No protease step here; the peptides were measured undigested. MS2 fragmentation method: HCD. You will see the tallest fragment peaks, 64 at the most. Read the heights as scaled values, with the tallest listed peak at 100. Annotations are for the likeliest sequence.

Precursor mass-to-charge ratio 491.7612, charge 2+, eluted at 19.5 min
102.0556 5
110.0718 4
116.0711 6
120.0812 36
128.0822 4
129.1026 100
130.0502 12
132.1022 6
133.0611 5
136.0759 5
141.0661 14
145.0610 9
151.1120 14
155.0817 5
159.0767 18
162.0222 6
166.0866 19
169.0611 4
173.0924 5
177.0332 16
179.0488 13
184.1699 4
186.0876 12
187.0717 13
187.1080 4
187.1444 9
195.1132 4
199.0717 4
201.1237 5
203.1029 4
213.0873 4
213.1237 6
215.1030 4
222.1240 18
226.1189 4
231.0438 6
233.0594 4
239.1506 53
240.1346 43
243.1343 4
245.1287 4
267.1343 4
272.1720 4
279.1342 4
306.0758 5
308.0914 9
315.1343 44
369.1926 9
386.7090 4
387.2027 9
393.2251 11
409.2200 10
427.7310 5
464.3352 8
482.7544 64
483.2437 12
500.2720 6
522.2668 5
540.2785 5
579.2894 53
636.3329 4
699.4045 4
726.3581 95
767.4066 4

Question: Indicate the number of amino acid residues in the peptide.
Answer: Residues: 8.

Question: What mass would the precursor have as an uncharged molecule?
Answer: 981.508 Da, which is the difference m/z − 1.00728 multiplied by 2.

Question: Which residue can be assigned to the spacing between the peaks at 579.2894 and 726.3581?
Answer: A difference of 147.0687 is observed; it matches phenylalanine (F), residue mass 147.0684.

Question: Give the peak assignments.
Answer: imm(E) = 102.0556 | imm(F) = 120.0812 | GE-28 internal = 159.0767 | y1 = 166.0866 | GE-18 internal = 169.0611 | GE internal = 187.0717 | b4-18^2 = 222.1240 | b2-18 = 239.1506 | b2-17 = 240.1346 | b3-17 = 387.2027 | y3 = 393.2251 | b7^2 = 409.2200 | y7^2 = 427.7310 | precursor-18^2 = 482.7544 | precursor-17^2 = 483.2437 | y4 = 522.2668 | y5 = 579.2894 | y6 = 726.3581

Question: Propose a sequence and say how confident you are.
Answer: QKFGERAF
How sure: almost certain, 99%